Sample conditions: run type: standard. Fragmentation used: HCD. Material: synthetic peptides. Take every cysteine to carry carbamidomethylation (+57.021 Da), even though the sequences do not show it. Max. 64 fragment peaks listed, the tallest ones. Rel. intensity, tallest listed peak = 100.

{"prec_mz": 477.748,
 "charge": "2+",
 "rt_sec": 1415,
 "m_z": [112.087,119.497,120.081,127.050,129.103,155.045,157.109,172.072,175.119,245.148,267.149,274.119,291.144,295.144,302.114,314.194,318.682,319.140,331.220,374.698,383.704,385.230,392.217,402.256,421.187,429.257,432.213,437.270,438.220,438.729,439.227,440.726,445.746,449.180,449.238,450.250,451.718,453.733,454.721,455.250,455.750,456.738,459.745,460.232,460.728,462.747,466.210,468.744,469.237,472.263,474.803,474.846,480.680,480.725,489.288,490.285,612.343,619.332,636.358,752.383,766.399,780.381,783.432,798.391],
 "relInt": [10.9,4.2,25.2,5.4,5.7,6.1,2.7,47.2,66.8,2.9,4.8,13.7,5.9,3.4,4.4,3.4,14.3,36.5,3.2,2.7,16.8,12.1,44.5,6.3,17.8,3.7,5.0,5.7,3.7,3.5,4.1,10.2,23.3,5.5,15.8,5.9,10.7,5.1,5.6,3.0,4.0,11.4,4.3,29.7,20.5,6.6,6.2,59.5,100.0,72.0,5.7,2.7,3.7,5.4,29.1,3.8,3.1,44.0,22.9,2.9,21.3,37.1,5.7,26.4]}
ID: GNFFSARR (0.99)
PTMs: none | Formula: C42H63N15O11 | Calculated monoisotopic mass: 953.4831 Da | Intensity explained: 75% | Cleavages seen: 7 of 7 | Precursor neutral mass: 953.481 Da | Stretches of unproven order: none
Fragment annotation: 112.087 (R-NH3 immonium); 120.081 (F immonium); 155.045 (b2-NH3); 157.109 (y1-H2O); 172.072 (b2); 175.119 (y1); 245.148 (y4++); 267.149 (int. FF-CO); 291.144 (a3); 295.144 (int. FF); 302.114 (b3-NH3); 314.194 (y2-NH3); 318.682 (y5++); 319.140 (b3); 331.220 (y2); 383.704 (y6-NH3++); 385.230 (y3-NH3); 392.217 (y6++); 402.256 (y3); 440.726 (y7-NH3++); 449.180 (b4-NH3); 449.238 (y7++); 466.210 (b4); 468.744 (prec-H2O++); 469.237 (prec-NH3++); 472.263 (y4-NH3); 489.288 (y4); 619.332 (y5-NH3); 636.358 (y5); 752.383 (a7); 766.399 (y6-NH3); 780.381 (b7); 783.432 (y6)